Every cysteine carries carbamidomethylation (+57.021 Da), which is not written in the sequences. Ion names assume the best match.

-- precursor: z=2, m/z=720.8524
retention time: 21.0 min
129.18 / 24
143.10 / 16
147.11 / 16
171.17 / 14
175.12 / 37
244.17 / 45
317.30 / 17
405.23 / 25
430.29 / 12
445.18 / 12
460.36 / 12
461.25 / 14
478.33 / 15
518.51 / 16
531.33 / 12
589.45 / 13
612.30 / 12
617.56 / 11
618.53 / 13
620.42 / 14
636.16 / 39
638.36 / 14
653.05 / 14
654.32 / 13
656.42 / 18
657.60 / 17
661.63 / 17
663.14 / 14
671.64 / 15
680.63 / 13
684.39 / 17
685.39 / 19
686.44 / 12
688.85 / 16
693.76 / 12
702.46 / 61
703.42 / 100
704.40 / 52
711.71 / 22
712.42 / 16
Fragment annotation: 147.11 -> y1 +K, 244.17 -> y2 +P, 430.29 -> y4 +GE, 531.33 -> y5 +T, 129.18 -> y1-H2O, 656.42 -> y13++ or b7-H2O, 711.71 -> p-H2O++
Proposed peptide: EADASLSHVTGEPK 0.90
Modifications: none
Bonds covered: 4 of 13
Organism: Toxoplasma gondii
Precursor neutral mass: 1439.690 Da

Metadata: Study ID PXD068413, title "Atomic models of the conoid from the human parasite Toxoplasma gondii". Source species: Toxoplasma gondii. Cleavage enzyme: trypsin. The data come from Orbitrap Eclipse. The fragment scans are low resolution (about ±0.5 m/z).